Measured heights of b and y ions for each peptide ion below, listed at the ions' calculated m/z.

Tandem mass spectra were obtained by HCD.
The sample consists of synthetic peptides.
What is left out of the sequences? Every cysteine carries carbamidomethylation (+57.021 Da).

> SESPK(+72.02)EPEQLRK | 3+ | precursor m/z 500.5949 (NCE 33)
147.113 (3%) = y1
217.082 (50%) = b2
272.682 (2%) = y4 2+
303.214 (3%) = y2
304.114 (7%) = b3
337.203 (1%) = y5 2+
385.730 (12%) = y6 2+
414.193 (6%) = b7 2+
416.298 (6%) = y3
450.251 (1%) = y7 2+
544.357 (14%) = y4
550.309 (9%) = y8 2+
598.835 (46%) = y9 2+
601.283 (1%) = b5
642.351 (100%) = y10 2+
673.399 (6%) = y5
770.452 (84%) = y6
899.495 (34%) = y7
1099.611 (17%) = y8
1196.663 (1%) = y9

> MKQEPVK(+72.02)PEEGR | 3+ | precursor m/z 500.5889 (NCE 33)
175.119 (6%) = y1
181.095 (1%) = y3 2+
232.140 (10%) = y2
259.126 (1%) = b4 2+
260.143 (3%) = b2
294.143 (17%) = y5 2+
307.652 (2%) = b5 2+
357.186 (1%) = b6 2+
361.183 (13%) = y3
388.201 (4%) = b3
394.201 (4%) = y6 2+
457.244 (1%) = b7 2+
490.226 (10%) = y4
492.261 (2%) = y8 2+
517.244 (12%) = b4
570.292 (1%) = b9 2+
587.278 (100%) = y5
614.297 (3%) = b5
684.859 (1%) = y11 2+
713.365 (9%) = b6
886.463 (2%) = y7
913.481 (2%) = b7
983.516 (3%) = y8
1112.558 (1%) = y9

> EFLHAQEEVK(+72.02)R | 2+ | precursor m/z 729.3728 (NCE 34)
175.119 (18%) = y1
277.118 (17%) = b2
375.235 (6%) = y2
390.202 (1%) = b3
474.303 (7%) = y3
527.261 (10%) = b4
534.775 (56%) = y8 2+
591.317 (10%) = y9 2+
598.298 (7%) = b5
603.346 (10%) = y4
664.852 (4%) = y10 2+
726.357 (2%) = b6
732.389 (17%) = y5
855.400 (2%) = b7
860.447 (42%) = y6
931.484 (100%) = y7
984.442 (3%) = b8
1068.543 (41%) = y8
1083.510 (3%) = b9
1181.627 (7%) = y9

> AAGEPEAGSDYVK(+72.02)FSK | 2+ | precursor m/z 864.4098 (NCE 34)
143.081 (45%) = b2
147.113 (100%) = y1
200.103 (63%) = b3
234.145 (21%) = y2
329.146 (19%) = b4
381.213 (39%) = y3
581.329 (52%) = y4
700.341 (24%) = y12 2+
843.461 (22%) = y6
1102.542 (52%) = y9
1173.579 (42%) = y10
1399.674 (70%) = y12

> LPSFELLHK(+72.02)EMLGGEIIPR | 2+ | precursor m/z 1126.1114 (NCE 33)
175.119 (100%) = y1
211.144 (42%) = b2
272.172 (74%) = y2
298.176 (25%) = b3
385.256 (16%) = y3
445.245 (16%) = b4
498.340 (18%) = y4
574.287 (77%) = b5
687.371 (49%) = b6
699.360 (17%) = b11 2+
726.387 (19%) = y12 2+
741.425 (46%) = y7
854.509 (22%) = y8
937.514 (16%) = b8
985.550 (47%) = y9
1114.593 (61%) = y10
1314.709 (87%) = y11
1451.767 (93%) = y12
1564.852 (18%) = y13

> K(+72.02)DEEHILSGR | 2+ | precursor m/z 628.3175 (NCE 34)
175.119 (100%) = y1
232.140 (35%) = y2
316.150 (33%) = b2
319.172 (54%) = y3
432.257 (10%) = y4
445.193 (24%) = b3
682.399 (27%) = y6
811.442 (6%) = y7
940.485 (4%) = y8

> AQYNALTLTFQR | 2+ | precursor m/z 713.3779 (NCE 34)
175.119 (38%) = y1
200.103 (82%) = b2
303.178 (8%) = y2
363.166 (10%) = b3
450.246 (17%) = y3
477.209 (4%) = b4
548.246 (12%) = b5
551.294 (32%) = y4
664.378 (34%) = y5
765.425 (98%) = y6
878.509 (83%) = y7
949.547 (49%) = y8
1063.589 (70%) = y9
1226.653 (100%) = y10

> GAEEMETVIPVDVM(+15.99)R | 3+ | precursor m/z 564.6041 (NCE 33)
129.066 (8%) = b2
175.119 (8%) = y1
258.108 (6%) = b3
322.154 (1%) = y2
366.689 (47%) = y6 2+
387.151 (8%) = b4
421.223 (11%) = y3
423.231 (3%) = y7 2+
518.192 (6%) = b5
536.250 (29%) = y4
635.318 (18%) = y5
647.234 (4%) = b6
732.371 (100%) = y6
748.282 (10%) = b7
845.455 (7%) = y7
847.350 (6%) = b8
944.523 (1%) = y8
1045.571 (1%) = y9
1174.614 (1%) = y10

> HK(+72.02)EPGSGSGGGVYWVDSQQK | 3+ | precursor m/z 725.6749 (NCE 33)
147.113 (21%) = y1
275.171 (13%) = y2
311.153 (2%) = b5 2+
338.182 (29%) = b2
354.669 (2%) = b6 2+
403.230 (7%) = y3
426.696 (3%) = b8 2+
445.722 (4%) = y7 2+
455.207 (4%) = b9 2+
467.225 (43%) = b3
483.717 (15%) = b10 2+
490.262 (46%) = y4
512.228 (18%) = b11 2+
527.254 (6%) = y8 2+
561.762 (5%) = b12 2+
564.278 (10%) = b4
576.788 (7%) = y9 2+
605.289 (89%) = y5
605.299 (89%) = y10 2+
643.294 (7%) = b13 2+
704.357 (100%) = y6
708.331 (18%) = b6
736.334 (5%) = b14 2+
765.353 (10%) = b7
843.381 (4%) = b16 2+
852.385 (10%) = b8
890.437 (81%) = y7
909.406 (10%) = b9
966.428 (10%) = b10
1023.449 (99%) = b11
1053.500 (95%) = y8
1122.517 (62%) = b12
1152.568 (75%) = y9
1209.590 (35%) = y10
1266.611 (7%) = y11
1285.581 (31%) = b13
1323.633 (4%) = y12

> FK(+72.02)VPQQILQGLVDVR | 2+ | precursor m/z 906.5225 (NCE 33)
175.119 (9%) = y1
274.187 (47%) = y2
348.192 (79%) = b2
389.214 (5%) = y3
447.260 (21%) = b3
488.283 (3%) = y4
544.313 (1%) = b4
601.367 (1%) = y5
658.388 (14%) = y6
683.396 (7%) = y12 2+
732.930 (2%) = y13 2+
786.447 (11%) = y7
800.430 (1%) = b6
899.531 (20%) = y8
1012.615 (14%) = y9
1140.674 (14%) = y10
1268.732 (4%) = y11
1365.785 (100%) = y12
1464.853 (11%) = y13

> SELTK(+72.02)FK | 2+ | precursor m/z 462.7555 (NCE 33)
147.113 (15%) = y1
217.082 (87%) = b2
294.181 (51%) = y2
298.176 (3%) = y4 2+
330.166 (3%) = b3
354.718 (1%) = y5 2+
431.214 (1%) = b4
494.297 (48%) = y3
595.345 (86%) = y4
708.429 (100%) = y5
837.472 (6%) = y6

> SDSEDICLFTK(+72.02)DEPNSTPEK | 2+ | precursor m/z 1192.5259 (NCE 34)
147.113 (34%) = y1
290.098 (21%) = b3
373.208 (100%) = y3
534.168 (56%) = b5
772.384 (42%) = y7
1016.453 (34%) = y9
1317.617 (27%) = y11
1464.685 (25%) = y12

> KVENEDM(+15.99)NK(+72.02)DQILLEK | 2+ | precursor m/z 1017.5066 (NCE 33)
147.113 (50%) = y1
276.155 (100%) = y2
357.213 (28%) = b3
389.239 (74%) = y3
502.324 (84%) = y4
588.764 (25%) = b9 2+
600.299 (20%) = b5
615.408 (20%) = y5
646.277 (23%) = b10 2+
710.306 (56%) = b11 2+
715.326 (37%) = b6
743.466 (29%) = y6
766.849 (36%) = b12 2+
858.493 (29%) = y7
976.404 (20%) = b8
1176.520 (24%) = b9
1291.547 (33%) = b10
1419.606 (39%) = b11
1645.774 (22%) = b13